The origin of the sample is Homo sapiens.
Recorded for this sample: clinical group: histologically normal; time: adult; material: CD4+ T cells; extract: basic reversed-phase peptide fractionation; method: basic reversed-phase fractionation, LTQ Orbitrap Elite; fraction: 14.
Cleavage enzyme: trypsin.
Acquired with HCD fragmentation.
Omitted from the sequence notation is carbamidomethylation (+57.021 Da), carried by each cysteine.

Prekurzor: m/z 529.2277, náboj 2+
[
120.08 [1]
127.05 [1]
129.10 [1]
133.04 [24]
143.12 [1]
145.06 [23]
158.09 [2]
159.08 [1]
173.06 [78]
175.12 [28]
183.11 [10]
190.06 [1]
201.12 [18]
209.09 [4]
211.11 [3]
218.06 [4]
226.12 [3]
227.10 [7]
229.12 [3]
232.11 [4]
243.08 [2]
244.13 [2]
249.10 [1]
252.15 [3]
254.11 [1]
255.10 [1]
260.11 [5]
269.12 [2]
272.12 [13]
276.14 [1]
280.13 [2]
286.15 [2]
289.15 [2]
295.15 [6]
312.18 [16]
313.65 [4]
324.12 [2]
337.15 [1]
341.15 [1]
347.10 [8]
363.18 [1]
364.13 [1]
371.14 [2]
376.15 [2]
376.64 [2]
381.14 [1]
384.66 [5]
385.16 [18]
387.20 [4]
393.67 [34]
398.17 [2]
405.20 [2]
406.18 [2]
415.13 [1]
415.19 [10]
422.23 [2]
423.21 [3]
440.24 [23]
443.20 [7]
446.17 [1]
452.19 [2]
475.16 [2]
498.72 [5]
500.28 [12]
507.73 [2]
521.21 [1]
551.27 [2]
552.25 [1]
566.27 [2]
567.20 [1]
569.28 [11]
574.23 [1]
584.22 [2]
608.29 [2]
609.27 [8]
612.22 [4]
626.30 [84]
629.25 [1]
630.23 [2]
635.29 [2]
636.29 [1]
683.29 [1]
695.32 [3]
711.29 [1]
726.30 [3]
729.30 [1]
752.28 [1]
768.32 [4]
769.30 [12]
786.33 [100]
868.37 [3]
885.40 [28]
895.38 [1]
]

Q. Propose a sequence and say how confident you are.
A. {"[Carbamyl]-EVCGEQHR": "99%"}

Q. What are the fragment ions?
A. 133.04 = imm C(cam) | 145.06 = a1 | 158.09 = y1-NH3 | 173.06 = b1 | 175.12 = y1 | 190.06 = int(CG-CO) | 218.06 = int(CG) | 232.11 = int(VC-CO) | 244.13 = a2 | 254.11 = b2-H2O | 260.11 = int(VC) | 272.12 = b2 | 276.14 = y4-H2O++ | 295.15 = y2-NH3 | 312.18 = y2 | 313.65 = y5++ | 347.10 = int(CGE) | 384.66 = y6-H2O++ | 385.16 = y6-NH3++ | 393.67 = y6++ | 422.23 = y3-H2O | 423.21 = y3-NH3 | 440.24 = y3 | 443.20 = y7++ | 446.17 = int(VCGE) | 452.19 = int(GEQH) | 475.16 = int(CGEQ) | 551.27 = y4-H2O | 552.25 = y4-NH3 | 569.28 = y4 | 608.29 = y5-H2O | 609.27 = y5-NH3 | 626.30 = y5 | 768.32 = y6-H2O | 769.30 = y6-NH3 | 786.33 = y6 | 868.37 = y7-NH3 | 885.40 = y7

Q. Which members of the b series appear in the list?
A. b1 and b2.

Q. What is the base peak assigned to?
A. The peak at m/z 786.33 is assigned to y6, which represents the last 6 residues (CGEQHR), charge 1+.

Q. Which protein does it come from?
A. Formin-like protein 1 (FMNL1, O95466), residues 298 to 305.

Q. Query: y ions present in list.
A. y1, y2, y3, y4, y5, y6 and y7.